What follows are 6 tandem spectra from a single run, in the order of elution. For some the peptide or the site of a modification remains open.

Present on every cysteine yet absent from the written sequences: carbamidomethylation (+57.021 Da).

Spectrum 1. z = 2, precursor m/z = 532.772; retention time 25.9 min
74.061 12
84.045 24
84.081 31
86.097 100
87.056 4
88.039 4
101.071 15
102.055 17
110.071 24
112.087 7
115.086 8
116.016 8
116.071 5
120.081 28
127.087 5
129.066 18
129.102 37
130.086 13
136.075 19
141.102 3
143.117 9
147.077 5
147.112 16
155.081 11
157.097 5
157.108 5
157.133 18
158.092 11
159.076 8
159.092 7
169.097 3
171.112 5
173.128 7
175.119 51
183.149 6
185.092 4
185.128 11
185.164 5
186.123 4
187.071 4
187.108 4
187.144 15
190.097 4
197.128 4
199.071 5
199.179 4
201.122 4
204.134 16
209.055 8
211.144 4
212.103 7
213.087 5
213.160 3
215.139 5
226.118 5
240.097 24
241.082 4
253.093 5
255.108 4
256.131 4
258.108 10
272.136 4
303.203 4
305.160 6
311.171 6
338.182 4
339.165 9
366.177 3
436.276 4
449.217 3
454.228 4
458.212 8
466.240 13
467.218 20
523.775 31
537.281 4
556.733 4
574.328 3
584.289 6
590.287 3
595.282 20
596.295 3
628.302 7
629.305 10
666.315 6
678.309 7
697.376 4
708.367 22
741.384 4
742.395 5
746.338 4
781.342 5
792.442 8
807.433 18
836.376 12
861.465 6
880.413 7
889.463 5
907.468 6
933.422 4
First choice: EQVLEQYR
ID confidence: 95%
Assignments: 175.12 is y1 | 338.18 is y2 | 466.24 is y3 | 595.28 is y4 | 708.37 is y5 | 807.43 is y6 | 258.11 is b2 | 157.11 is y1-H2O | 158.09 is y1-NH3 | 449.22 is y3-NH3 | 240.10 is b2-H2O | 241.08 is b2-NH3 | 339.17 is b3-H2O | 102.06 is a1 | 84.05 is immonium E-H2O | 86.10 is immonium L/I | 101.07 is immonium Q | 112.09 is immonium R-NH3 | 136.08 is immonium Y

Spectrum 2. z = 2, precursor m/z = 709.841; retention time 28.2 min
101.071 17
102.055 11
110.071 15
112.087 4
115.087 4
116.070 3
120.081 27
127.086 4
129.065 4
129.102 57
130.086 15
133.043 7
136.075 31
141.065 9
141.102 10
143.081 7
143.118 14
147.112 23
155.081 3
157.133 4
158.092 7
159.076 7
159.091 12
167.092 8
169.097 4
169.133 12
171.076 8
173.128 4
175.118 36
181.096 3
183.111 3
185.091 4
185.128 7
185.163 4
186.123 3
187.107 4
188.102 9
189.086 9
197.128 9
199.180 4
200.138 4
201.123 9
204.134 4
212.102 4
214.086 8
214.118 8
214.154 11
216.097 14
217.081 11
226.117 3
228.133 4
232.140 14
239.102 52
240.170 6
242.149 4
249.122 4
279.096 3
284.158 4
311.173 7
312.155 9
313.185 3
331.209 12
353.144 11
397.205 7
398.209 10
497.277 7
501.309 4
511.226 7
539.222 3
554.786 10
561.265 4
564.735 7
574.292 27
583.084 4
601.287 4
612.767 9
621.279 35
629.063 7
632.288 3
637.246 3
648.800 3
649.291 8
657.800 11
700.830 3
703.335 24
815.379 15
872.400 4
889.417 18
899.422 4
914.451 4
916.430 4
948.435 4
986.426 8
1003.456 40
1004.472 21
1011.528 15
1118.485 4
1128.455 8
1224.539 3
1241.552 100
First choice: unknown

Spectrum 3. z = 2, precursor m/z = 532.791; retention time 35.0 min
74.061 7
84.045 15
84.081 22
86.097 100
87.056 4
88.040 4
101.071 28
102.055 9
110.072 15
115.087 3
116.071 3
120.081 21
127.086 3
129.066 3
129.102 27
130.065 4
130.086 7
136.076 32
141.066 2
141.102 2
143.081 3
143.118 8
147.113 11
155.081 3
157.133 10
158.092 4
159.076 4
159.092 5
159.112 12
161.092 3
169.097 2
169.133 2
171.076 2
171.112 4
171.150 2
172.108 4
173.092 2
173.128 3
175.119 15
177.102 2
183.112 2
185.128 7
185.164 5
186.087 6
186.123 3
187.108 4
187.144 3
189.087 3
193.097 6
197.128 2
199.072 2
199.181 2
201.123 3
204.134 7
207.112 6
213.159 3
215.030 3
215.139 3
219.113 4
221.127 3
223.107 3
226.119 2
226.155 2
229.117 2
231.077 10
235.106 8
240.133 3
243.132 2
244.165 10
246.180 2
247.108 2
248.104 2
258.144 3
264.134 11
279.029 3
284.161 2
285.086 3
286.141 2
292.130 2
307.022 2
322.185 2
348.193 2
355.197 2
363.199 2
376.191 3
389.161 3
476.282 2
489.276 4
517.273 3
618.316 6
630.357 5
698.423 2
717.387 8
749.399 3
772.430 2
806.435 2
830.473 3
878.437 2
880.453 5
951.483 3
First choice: LASYLENVR
ID confidence: 55%
Other possibilities: LAYSLENVR - 5%
Assignments for the leading candidate: 175.12 is y1 | 517.27 is y4 | 630.36 is y5 | 880.45 is y7 | 951.48 is y8 | 185.13 is b2 | 158.09 is y1-NH3 | 157.13 is a2 | 244.17 is a3 | 84.05 is immonium E-H2O | 86.10 is immonium L/I | 87.06 is immonium N | 102.06 is immonium E | 136.08 is immonium Y

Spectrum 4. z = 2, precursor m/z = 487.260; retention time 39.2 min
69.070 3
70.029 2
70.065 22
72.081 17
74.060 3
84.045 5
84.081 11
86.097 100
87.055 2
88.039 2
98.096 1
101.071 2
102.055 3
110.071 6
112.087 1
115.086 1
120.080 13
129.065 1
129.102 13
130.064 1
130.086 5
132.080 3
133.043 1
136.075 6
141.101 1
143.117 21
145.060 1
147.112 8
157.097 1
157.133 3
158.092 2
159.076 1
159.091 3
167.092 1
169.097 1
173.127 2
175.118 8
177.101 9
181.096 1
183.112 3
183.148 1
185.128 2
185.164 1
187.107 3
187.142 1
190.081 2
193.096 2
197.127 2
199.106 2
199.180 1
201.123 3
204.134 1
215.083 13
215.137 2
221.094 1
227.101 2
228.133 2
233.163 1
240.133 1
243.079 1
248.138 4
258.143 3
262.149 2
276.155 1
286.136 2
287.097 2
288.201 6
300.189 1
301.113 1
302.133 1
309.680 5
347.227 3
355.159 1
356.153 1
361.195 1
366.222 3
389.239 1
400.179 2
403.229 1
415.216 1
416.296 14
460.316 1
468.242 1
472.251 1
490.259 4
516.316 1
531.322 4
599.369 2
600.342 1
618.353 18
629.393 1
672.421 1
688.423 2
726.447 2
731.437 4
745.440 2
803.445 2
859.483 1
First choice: none found

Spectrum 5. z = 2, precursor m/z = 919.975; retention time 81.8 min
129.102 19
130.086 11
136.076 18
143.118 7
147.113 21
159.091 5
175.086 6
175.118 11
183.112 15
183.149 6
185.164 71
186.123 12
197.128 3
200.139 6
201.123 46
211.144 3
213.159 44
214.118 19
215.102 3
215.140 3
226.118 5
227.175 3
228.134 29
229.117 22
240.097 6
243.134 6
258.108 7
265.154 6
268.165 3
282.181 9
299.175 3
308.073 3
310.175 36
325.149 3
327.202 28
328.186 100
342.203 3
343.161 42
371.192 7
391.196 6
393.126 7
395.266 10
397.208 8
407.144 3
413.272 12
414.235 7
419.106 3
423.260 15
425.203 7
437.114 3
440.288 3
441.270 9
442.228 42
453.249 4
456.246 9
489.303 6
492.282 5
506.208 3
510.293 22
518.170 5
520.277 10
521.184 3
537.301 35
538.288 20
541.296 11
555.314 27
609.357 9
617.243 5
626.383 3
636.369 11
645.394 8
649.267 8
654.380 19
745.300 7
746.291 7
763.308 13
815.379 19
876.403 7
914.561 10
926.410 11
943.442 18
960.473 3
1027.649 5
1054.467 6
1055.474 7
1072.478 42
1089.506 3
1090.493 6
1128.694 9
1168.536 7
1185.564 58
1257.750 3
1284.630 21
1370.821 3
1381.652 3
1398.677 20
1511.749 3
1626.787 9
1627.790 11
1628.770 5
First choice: none found

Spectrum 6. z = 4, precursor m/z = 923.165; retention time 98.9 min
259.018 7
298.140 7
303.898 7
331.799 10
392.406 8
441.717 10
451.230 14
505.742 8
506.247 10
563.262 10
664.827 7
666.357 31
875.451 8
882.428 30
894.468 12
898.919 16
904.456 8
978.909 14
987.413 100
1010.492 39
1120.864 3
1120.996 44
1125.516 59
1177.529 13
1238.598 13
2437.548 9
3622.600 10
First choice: unknown

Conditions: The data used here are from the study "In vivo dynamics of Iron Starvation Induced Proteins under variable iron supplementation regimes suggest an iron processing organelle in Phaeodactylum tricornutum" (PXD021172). Sample organism: Phaeodactylum tricornutum. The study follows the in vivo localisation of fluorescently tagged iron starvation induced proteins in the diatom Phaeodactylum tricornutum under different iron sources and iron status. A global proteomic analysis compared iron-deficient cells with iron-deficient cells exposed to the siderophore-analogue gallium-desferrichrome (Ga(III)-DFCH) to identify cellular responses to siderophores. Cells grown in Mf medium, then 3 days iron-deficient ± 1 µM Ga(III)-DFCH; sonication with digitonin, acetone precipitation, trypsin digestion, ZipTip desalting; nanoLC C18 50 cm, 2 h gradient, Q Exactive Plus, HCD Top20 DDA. Sample conditions: material: cells. Proteolysis was carried out with trypsin. Acquisition was done on Q Exactive Plus.